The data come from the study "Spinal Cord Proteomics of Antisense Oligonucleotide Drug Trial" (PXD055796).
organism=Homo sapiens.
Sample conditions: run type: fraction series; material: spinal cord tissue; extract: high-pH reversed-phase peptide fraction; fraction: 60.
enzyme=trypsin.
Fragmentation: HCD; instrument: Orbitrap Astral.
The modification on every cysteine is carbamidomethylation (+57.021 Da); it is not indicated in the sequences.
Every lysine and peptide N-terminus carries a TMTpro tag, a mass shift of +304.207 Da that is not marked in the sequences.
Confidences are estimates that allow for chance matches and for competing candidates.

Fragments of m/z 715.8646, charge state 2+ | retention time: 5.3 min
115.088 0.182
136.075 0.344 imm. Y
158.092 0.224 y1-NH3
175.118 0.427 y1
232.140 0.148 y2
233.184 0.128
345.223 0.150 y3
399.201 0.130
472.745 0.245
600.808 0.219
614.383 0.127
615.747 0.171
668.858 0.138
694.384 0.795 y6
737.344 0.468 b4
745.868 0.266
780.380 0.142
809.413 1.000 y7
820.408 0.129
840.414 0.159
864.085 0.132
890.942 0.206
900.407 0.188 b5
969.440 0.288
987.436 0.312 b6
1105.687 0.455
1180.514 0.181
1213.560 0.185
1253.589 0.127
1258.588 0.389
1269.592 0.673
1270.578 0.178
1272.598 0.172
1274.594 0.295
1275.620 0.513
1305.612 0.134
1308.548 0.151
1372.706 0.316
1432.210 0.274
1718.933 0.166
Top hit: AMDDYSVIGR (99%)
Mods: only the fixed ones; Molecular formula: C55[13C]7H100N14[15N]2O20S; Theoretical neutral mass: 1429.7196 Da; Backbone bonds with an ion: 7 of 9; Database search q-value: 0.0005; Protein: Selenocysteine-specific elongation factor (EEFSEC, P57772); Protein positions: 482-491